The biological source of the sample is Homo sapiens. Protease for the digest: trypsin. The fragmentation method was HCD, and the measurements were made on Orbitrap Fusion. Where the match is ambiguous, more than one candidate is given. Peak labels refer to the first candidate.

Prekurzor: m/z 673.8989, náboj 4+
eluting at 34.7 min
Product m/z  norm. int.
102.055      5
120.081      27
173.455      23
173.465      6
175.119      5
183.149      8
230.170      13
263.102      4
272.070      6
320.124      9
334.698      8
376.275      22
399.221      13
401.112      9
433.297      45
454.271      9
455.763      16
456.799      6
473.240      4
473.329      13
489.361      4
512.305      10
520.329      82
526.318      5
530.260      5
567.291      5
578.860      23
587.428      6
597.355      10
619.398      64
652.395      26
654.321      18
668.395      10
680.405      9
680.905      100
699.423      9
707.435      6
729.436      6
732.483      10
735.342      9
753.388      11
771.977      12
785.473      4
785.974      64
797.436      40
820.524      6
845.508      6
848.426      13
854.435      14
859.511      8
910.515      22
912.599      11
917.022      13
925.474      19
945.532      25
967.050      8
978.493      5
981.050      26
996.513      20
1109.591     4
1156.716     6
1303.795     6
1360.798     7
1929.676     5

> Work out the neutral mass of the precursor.
Subtract 1.00728 from the m/z and multiply the result by 4: 2691.566 Da.

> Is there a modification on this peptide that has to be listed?
Yes. Modification list: a TMT 6/10/11-plex tag on the N-terminus, a TMT 6/10/11-plex tag on K1 and a TMT 6/10/11-plex tag on K19.

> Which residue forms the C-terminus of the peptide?
K (lysine).

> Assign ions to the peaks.
376.275 -> y1 +K[TMT6plex] | 433.297 -> y2 +G | 520.329 -> y3 +S | 619.398 -> y4 +V | 732.483 -> y5 +I | 587.428 -> b1 +[TMT6plex]-K[TMT6plex] | 912.599 -> b4 +PEV | 456.799 -> b4^2 | 1156.716 -> b6 +PF | 578.860 -> b6^2 | 652.395 -> b7^2 +F | 1360.798 -> b8 +G | 680.905 -> b8^2 | 729.436 -> b9^2 +P | 785.974 -> b10^2 +L | 859.511 -> b11^2 +F | 917.022 -> b12^2 +D | 945.532 -> b13^2 +G | 981.050 -> b14^2 +A | 263.102 -> internal FD | 320.124 -> internal FDG | 473.240 -> internal EVPF | 530.260 -> internal PLFDG | 102.055 -> immonium E | 120.081 -> immonium F | 230.170 -> intact tag

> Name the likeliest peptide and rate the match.
* [TMT6plex]-K[TMT6plex]PEVPFFGPLFDGAIVSGK[TMT6plex]	secure

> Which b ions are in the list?
b1, b4, b6, b7, b8, b9, b10, b11, b12, b13 and b14.

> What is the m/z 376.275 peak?
m/z 376.275 is labelled y1, which refers to the last residue (K), charge 1+.